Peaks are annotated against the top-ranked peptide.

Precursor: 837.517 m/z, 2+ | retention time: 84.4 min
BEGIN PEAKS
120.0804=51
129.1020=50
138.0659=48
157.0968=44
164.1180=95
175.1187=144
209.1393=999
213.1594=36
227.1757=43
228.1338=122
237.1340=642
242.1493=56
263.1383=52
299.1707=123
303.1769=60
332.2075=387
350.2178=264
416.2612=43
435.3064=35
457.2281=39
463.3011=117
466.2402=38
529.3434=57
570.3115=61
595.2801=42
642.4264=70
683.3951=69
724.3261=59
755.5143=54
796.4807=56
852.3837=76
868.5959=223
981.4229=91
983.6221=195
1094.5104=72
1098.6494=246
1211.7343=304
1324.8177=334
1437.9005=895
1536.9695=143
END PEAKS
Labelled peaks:
175.12 → y1 +R
303.18 → y2 +Q
416.26 → y3 +L
529.34 → y4 +L
642.43 → y5 +L
755.51 → y6 +L
868.60 → y7 +L
983.62 → y8 +D
1098.65 → y9 +D
1211.73 → y10 +L
1324.82 → y11 +L
1437.90 → y12 +L
1536.97 → y13 +V
237.13 → b2 +HV
350.22 → b3 +L
463.30 → b4 +L
332.21 → b3-H2O
209.14 → a2
435.31 → a4
213.16 → VL internal
227.18 → LL internal
242.15 → LQ internal
457.23 → LLDD internal
Putative peptide: HVLLLDDLLLLLQR
P(correct): 99%
Modified residues: none; Calculated mass: 1673.0240 Da; Explained intensity: 82%; Source protein: Rho guanine nucleotide exchange factor 1 (ARHGEF1, Q92888); Organism: Homo sapiens; Measured neutral mass: 1673.019 Da

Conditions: This one is from Homo sapiens. Conditions of this sample: clinical group: histologically normal; time: adult; material: monocytes; extract: basic reversed-phase peptide fractionation; method: basic reversed-phase fractionation, LTQ Orbitrap Elite; fraction: 06. Fragmentation = HCD.